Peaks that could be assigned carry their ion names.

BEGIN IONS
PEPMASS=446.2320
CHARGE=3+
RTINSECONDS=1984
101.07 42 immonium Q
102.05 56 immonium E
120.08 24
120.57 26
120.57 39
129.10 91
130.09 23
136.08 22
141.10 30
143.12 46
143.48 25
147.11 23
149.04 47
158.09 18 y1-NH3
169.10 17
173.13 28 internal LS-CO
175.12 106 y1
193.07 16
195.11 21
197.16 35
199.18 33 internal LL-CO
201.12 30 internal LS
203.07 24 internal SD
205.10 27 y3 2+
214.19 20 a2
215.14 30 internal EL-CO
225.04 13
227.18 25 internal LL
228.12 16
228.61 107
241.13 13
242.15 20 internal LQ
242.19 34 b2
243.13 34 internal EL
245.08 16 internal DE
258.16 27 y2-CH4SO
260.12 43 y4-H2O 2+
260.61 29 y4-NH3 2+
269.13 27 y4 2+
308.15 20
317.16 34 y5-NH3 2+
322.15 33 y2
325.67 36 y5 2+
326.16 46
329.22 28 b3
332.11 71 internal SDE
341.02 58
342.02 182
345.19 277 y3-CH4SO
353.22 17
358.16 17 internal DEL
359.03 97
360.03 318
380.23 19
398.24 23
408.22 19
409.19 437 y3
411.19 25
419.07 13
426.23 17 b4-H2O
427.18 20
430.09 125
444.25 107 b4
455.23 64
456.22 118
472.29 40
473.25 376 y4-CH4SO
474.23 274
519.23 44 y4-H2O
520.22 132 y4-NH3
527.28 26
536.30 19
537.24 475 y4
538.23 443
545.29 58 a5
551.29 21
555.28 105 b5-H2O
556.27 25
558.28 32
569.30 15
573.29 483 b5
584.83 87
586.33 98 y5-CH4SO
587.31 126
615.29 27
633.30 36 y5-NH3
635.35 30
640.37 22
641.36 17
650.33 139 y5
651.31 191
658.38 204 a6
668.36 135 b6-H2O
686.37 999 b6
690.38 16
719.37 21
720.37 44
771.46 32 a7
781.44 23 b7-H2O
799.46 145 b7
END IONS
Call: KLSDELLQSM(ox)R at M+1
Match probability: 0.85
Also possible: something else 0.15
Modified residues: oxidation on M10
Matched intensity: 61%
Protein match: Chromosome condensation protein dpy-27 (dpy-27, P48996)
Location: 493-503
Observed mass: 1335.674 Da (M+1 peak)
Order not fixed by the main ion series: K1-L2

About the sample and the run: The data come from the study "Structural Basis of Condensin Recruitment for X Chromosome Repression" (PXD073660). The sample was sourced from Caenorhabditis elegans. Sample conditions: treatment: BS3 cross-linking; dose: 0.5 mM BS3; extract: in-gel trypsin digest of cross-linked bands. Protease for the digest: trypsin. MS used: Orbitrap Ascend.